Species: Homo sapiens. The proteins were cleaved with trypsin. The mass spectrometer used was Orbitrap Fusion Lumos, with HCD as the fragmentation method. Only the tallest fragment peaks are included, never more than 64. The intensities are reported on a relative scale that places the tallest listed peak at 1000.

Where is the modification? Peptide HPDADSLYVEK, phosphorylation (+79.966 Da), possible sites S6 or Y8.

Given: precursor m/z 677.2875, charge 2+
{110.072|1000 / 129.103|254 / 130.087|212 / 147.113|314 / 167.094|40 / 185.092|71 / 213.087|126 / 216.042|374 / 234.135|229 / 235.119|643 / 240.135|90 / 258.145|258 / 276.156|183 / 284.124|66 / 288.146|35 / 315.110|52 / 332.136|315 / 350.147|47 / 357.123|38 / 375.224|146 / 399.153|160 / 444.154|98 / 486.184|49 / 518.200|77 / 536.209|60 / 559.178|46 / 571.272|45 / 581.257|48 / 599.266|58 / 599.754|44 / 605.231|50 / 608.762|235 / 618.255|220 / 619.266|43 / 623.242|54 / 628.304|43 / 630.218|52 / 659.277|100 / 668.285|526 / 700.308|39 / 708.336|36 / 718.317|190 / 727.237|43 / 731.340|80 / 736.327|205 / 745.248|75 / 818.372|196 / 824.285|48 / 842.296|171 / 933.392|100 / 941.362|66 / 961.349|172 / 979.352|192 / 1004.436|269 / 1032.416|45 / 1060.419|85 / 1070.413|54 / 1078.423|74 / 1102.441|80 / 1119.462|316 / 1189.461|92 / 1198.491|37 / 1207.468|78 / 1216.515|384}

HPDADSLY[Phospho]VEK, modified at Y8. y4 at 618.255, y5 at 731.340 and b7 at 736.327 can be explained by Y8 but not by S6.

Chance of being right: 0.99
Fragment ions:
* 147.113 = y1
* 276.156 = y2
* 375.224 = y3
* 618.255 = y4
* 731.340 = y5
* 818.372 = y6
* 933.392 = y7
* 1004.436 = y8
* 1119.462 = y9
* 1216.515 = y10
* 608.762 = y10²⁺
* 235.119 = b2
* 350.147 = b3
* 536.209 = b5
* 623.242 = b6
* 736.327 = b7
* 979.352 = b8
* 1078.423 = b9
* 1207.468 = b10
* 129.103 = y1-H2O
* 130.087 = y1-NH3
* 258.145 = y2-H2O
* 1102.441 = y9-NH3
* 599.754 = y10-H2O²⁺
* 332.136 = b3-H2O
* 518.200 = b5-H2O
* 605.231 = b6-H2O
* 718.317 = b7-H2O
* 961.349 = b8-H2O
* 1060.419 = b9-H2O
* 1189.461 = b10-H2O
* 708.336 = a7
* 628.304 = precursor-H3PO4²⁺
* 668.285 = precursor-H2O²⁺
* 185.092 = int. PD-CO
* 213.087 = int. PD
* 284.124 = int. PDA
* 357.123 = int. LY[Phospho]
* 399.153 = int. PDAD
* 444.154 = int. SLY[Phospho]
* 486.184 = int. PDADS
* 559.178 = int. DSLY[Phospho]
* 599.266 = int. PDADSL
* 110.072 = immonium H
* 216.042 = immonium Y(ph)